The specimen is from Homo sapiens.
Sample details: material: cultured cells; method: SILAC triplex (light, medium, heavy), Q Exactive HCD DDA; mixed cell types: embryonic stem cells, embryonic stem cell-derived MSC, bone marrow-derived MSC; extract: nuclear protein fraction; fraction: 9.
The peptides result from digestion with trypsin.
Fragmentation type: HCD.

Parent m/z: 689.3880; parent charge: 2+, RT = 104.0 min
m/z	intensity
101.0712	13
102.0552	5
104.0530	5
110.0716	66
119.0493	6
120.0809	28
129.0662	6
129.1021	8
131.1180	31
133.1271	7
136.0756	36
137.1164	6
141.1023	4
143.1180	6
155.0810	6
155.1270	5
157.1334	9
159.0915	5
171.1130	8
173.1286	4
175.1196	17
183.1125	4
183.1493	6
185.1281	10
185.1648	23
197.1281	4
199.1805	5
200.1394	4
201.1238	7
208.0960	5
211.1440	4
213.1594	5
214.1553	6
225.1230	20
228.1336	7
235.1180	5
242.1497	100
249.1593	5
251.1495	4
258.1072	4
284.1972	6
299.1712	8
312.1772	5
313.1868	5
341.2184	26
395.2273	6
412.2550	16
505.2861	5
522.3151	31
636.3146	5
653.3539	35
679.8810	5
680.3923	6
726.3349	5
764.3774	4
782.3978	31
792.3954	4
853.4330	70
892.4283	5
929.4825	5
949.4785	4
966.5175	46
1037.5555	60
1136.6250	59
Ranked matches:
* LQVALAEMPLHR - 0.99
PTMs: none
Elemental formula: C61H104N18O16S
Precursor mass error: +1.2 ppm
Matched intensity: 72%
From protein: Putative GTP-binding protein 6 (GTPBP6, O43824)
Position in protein: 219-230
Organism: Homo sapiens
Observed mass: 1376.761 Da
Order not shown by the fragments: L1-Q2, P9-L10
Peak identities:
101.0712	13	Imm-Q
102.0552	5	Imm-E
104.0530	5	Imm-M
110.0716	66	Imm-H
119.0493	6	?
120.0809	28	?
129.0662	6	?
129.1021	8	?
131.1180	31	?
133.1271	7	?
136.0756	36	?
137.1164	6	?
141.1023	4	?
143.1180	6	VA-CO internal
155.0810	6	?
155.1270	5	?
157.1334	9	AL-CO internal
159.0915	5	?
171.1130	8	VA internal
173.1286	4	?
175.1196	17	y1
183.1125	4	?
183.1493	6	PL-CO internal
185.1281	10	AL internal
185.1648	23	?
197.1281	4	?
199.1805	5	?
200.1394	4	QV-CO internal
201.1238	7	?
208.0960	5	?
211.1440	4	PL internal
213.1594	5	?
214.1553	6	a2
225.1230	20	b2-NH3
228.1336	7	QV internal
235.1180	5	?
242.1497	100	b2
249.1593	5	?
251.1495	4	LH internal
258.1072	4	?
284.1972	6	VAL internal
299.1712	8	QVA internal
312.1772	5	y2
313.1868	5	?
341.2184	26	b3
395.2273	6	b4-NH3
412.2550	16	b4
505.2861	5	y4-NH3
522.3151	31	y4
636.3146	5	?
653.3539	35	y5
679.8810	5	?
680.3923	6	?
726.3349	5	?
764.3774	4	?
782.3978	31	y6
792.3954	4	?
853.4330	70	y7
892.4283	5	?
929.4825	5	?
949.4785	4	?
966.5175	46	y8
1037.5555	60	y9
1136.6250	59	y10